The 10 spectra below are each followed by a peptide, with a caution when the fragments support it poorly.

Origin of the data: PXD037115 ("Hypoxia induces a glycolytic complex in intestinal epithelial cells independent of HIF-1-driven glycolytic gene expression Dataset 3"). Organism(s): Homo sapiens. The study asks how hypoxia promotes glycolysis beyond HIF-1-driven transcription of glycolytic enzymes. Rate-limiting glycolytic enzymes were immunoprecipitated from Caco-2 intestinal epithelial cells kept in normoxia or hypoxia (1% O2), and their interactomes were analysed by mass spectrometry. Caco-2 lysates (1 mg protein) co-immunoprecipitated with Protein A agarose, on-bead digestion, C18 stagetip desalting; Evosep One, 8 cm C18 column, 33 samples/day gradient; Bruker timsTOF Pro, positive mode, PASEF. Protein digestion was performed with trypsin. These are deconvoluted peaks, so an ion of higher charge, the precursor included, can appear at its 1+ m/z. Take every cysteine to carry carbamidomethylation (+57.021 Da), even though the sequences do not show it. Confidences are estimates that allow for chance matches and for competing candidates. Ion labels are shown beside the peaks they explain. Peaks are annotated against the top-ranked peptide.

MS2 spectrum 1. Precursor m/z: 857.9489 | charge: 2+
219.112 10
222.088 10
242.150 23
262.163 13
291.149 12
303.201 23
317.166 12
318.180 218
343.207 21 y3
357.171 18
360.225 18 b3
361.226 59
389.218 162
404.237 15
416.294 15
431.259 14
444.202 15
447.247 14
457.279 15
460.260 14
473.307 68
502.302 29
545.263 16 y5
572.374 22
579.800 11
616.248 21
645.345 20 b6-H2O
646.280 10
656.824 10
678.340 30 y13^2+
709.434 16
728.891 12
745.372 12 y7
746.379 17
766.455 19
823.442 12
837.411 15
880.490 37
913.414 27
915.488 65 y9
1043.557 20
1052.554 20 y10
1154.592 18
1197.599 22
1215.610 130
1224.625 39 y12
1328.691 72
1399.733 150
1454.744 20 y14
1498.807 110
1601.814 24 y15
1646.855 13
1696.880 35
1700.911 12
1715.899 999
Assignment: IFVMATHGLLSSDAPR (confidence 0.90)
Formula: C76H123N21O22S | Matched intensity: 10% | Cleavages seen: 9 of 15 | Species: Homo sapiens | Order taken from the database: A5-T6, G8-L9, L10-S11, S12-D13, A14-R16

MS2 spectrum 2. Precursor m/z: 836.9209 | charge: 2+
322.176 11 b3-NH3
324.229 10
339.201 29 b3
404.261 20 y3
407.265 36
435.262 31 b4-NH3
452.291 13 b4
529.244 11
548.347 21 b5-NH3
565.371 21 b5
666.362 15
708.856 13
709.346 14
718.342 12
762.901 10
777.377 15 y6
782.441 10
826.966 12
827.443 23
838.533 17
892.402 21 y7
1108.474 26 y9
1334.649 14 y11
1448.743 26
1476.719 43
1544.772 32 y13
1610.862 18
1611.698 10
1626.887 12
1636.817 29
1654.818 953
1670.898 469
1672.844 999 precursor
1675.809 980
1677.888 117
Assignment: QPLLLSEDEEDTKR (confidence 0.90)
Formula: C70H117N19O28 | Matched intensity: 31% | Cleavages seen: 7 of 13 | Order taken from the database: P2-L3, S6-E7, E9-D11, T12-R14

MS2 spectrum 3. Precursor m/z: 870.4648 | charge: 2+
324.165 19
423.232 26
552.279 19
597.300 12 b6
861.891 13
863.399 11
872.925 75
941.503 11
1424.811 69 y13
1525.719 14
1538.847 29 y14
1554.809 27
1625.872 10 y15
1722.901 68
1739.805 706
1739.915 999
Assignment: NSNPALNDNLEKGLLK (confidence 0.90)
Formula: C74H126N22O26 | Matched intensity: 6% | Cleavages seen: 4 of 15 | Species: Homo sapiens | Order taken from the database: P4-L6, N7-K16

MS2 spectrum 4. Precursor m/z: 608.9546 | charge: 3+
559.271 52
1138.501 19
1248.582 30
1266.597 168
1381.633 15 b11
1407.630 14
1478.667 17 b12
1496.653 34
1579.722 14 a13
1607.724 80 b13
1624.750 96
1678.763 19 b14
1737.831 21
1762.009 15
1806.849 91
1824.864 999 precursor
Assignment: KDNCTAKEWTFPEAK (confidence 0.50); anything else (confidence 0.50)

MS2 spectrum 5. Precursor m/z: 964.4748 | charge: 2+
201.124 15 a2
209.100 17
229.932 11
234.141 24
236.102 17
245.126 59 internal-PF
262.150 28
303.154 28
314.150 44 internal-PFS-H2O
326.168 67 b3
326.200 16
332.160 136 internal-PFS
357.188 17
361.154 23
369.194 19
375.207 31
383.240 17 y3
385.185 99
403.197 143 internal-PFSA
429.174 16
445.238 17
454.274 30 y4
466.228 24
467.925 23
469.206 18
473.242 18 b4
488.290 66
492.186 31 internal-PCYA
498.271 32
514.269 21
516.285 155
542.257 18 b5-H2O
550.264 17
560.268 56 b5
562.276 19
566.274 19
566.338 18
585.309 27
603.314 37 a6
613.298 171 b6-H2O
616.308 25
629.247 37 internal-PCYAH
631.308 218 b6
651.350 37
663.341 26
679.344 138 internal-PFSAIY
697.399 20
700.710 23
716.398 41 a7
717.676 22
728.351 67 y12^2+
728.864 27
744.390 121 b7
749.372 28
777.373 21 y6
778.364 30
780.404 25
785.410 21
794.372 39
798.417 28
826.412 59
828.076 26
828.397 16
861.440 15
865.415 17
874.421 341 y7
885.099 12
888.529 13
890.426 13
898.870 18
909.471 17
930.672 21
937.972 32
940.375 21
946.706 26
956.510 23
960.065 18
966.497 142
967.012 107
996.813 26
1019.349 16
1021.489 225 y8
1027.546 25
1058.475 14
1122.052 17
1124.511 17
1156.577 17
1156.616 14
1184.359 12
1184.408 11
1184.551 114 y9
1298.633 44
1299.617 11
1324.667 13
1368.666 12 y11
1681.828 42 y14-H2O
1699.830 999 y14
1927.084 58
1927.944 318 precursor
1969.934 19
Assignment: DIPFSAIYFPCYAHVK (confidence 0.99)
Formula: C93H130N20O23S | Matched intensity: 63% | Cleavages seen: 11 of 15 | Species: Homo sapiens | Order taken from the database: D1-I2, C11-Y12, H14-K16

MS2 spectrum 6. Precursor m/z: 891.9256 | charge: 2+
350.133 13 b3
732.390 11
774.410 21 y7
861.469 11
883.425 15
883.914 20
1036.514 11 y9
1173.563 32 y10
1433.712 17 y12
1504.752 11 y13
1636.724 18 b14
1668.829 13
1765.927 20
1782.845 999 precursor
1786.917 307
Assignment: DYAFIHFDERDGAVK (confidence 0.90)
Formula: C81H115N21O25 | Matched intensity: 74% | Cleavages seen: 6 of 14 | Species: Homo sapiens | Order taken from the database: D1-Y2, F4-I5, F7-D8, E9-V14

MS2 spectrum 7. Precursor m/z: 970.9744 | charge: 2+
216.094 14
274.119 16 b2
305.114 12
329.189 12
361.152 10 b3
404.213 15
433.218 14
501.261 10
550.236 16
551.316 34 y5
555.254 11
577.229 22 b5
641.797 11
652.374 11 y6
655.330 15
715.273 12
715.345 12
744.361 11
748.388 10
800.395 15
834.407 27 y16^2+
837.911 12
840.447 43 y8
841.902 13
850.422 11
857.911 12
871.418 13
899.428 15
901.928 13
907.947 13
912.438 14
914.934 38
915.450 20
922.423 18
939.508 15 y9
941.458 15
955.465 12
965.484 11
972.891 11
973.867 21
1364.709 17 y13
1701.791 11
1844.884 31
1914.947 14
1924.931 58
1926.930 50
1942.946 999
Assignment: LCSESPDNVVSTTGFSIK (confidence 0.90)
Formula: C82H133N21O31S | Matched intensity: 11% | Cleavages seen: 7 of 17 | Species: Homo sapiens | Order taken from the database: L1-C2, E4-S5, P6-V9, S11-T12, G14-K18

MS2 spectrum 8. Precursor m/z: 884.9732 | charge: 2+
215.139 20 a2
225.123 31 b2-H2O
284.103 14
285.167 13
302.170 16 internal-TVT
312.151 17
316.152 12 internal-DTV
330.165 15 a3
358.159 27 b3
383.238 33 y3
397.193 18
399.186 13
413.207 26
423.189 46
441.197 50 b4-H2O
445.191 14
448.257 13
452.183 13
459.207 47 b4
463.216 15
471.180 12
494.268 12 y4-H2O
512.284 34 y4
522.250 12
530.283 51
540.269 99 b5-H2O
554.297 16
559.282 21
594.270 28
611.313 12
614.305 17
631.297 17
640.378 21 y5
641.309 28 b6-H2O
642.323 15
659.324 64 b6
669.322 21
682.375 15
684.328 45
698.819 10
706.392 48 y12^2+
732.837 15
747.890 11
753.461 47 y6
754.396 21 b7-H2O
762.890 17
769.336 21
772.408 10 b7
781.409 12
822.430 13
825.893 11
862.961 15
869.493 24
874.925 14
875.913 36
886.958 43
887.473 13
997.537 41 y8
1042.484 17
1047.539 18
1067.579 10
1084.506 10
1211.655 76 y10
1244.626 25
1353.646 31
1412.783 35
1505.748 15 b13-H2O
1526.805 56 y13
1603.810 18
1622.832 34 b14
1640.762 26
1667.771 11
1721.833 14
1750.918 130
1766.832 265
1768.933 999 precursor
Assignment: ELDTVTLEDIKEHVK (confidence 0.99)
Formula: C77H129N19O28 | Matched intensity: 58% | Cleavages seen: 11 of 14 | Species: Homo sapiens | Order taken from the database: E1-L2, E8-D9, H13-V14

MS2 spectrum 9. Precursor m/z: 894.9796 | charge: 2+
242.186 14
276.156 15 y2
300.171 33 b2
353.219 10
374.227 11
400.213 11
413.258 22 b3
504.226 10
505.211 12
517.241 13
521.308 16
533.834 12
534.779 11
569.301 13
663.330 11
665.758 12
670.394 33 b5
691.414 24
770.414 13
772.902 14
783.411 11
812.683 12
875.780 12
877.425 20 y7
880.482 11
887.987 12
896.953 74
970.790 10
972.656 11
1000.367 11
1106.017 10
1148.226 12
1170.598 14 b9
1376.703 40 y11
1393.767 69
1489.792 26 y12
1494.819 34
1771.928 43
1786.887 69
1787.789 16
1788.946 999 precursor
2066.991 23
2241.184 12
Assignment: WLIKEELEEMLVEK (confidence 0.90)
Formula: C82H133N17O25S | Matched intensity: 65% | Cleavages seen: 6 of 13 | Species: Homo sapiens | Order taken from the database: W1-L2, K4-E5, E6-L7, M10-V12, E13-K14

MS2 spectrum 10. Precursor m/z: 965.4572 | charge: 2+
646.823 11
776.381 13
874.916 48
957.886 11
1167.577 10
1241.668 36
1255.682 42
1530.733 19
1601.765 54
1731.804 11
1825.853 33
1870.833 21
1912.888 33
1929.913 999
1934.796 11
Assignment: no reliable match